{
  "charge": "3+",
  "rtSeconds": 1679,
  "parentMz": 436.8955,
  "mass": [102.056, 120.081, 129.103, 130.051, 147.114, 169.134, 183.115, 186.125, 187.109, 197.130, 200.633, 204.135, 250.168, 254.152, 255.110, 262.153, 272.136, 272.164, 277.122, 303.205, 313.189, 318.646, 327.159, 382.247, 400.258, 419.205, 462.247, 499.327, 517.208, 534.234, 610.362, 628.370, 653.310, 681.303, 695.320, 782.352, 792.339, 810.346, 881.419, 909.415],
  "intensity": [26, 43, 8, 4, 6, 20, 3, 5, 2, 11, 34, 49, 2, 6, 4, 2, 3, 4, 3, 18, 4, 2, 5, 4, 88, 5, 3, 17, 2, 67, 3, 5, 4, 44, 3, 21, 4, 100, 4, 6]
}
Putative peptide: DRFDFEVPVGK - very high, 99%
Share of listed intensity explained: 95%; Cleavages seen: 9 of 10; From protein: NADH-quinone oxidoreductase subunit D (nuoD, A0A1M6KVT4); Observed mass: 1307.665 Da
Peak annotations:
147.114 → y1
204.135 → y2
303.205 → y3
400.258 → y4
200.633 → y4^2
499.327 → y5
250.168 → y5^2
628.370 → y6
272.136 → b2
419.205 → b3
534.234 → b4
681.303 → b5
810.346 → b6
909.415 → b7
129.103 → y1-H2O
186.125 → y2-H2O
187.109 → y2-NH3
382.247 → y4-H2O
610.362 → y6-H2O
255.110 → b2-NH3
517.208 → b4-NH3
792.339 → b6-H2O
653.310 → a5
782.352 → a6
881.419 → a7
169.134 → internal VP-CO
197.130 → internal VP
254.152 → internal PVG
277.122 → internal FE
102.056 → imm. E
120.081 → imm. F

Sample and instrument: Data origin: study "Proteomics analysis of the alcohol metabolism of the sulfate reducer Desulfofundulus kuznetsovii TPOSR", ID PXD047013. The sample was taken from Desulfofundulus sp. TPOSR. Experimental condition: strain: TPOSR (DSM 110707); genome: GCF_011393055.1; material: cells; treatment: methanol (20 mM) as electron donor; time: mid-exponential phase. The enzyme used for digestion was trypsin. The spectra come from Orbitrap Exploris 480, and fragmentation was by HCD.